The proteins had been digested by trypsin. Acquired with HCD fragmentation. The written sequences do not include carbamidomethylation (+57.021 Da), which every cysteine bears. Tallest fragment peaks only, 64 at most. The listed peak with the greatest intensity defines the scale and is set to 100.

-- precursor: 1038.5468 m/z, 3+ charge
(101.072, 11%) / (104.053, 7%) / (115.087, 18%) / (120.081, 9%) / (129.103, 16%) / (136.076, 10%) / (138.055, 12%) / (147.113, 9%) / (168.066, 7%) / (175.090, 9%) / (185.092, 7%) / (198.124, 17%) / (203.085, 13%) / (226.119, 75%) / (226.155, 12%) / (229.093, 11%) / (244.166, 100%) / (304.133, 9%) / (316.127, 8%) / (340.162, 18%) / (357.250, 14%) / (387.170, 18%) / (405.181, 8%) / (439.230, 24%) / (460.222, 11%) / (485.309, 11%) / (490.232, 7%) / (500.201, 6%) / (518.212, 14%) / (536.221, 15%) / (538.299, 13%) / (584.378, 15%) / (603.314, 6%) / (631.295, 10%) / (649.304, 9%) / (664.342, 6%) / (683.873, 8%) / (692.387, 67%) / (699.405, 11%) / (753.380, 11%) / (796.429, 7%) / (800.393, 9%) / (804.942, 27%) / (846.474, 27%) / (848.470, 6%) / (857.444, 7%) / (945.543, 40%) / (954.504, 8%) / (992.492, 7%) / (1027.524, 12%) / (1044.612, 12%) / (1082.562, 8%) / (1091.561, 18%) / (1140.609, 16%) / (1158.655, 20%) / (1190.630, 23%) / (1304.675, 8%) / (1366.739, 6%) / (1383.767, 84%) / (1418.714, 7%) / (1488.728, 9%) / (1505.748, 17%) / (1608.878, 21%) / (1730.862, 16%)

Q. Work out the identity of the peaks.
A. {"Q immonium": 101.072, "M immonium": 104.053, "F immonium": 120.081, "y1-H2O": 129.103, "y1": 147.113, "a2": 175.090, "internal-SP": 185.092, "internal-PQ-CO": 198.124, "b2": 203.085, "internal-PQ": 226.119, "y2-H2O": 226.155, "internal-NN": 229.093, "y2": 244.166, "b3": 304.133, "internal-NNS": 316.127, "internal-PQN": 340.162, "y3": 357.250, "b4-H2O": 387.170, "b4": 405.181, "internal-PQNV": 439.230, "internal-MIQS": 460.222, "y4": 485.309, "internal-FDVQ": 490.232, "b5-H2O": 518.212, "b5": 536.221, "internal-PQNVV": 538.299, "y5": 584.378, "b6-H2O": 631.295, "b6": 649.304, "internal-PQPQNV": 664.342, "y12-NH3++": 683.873, "y12++": 692.387, "y6": 699.405, "b14++": 753.380, "y14-NH3++": 796.429, "y14++": 804.942, "y7": 846.474, "y8": 945.543, "b9": 992.492, "y9": 1044.612, "b10": 1091.561, "y10": 1158.655, "b11": 1190.630, "b12": 1304.675, "y12-NH3": 1366.739, "y12": 1383.767, "b13": 1418.714, "b14-NH3": 1488.728, "b14": 1505.748, "y14": 1608.878, "b16": 1730.862}

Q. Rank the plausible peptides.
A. MATTMIQSKVVNNSPQPQNVVFDVQIPK [near certain]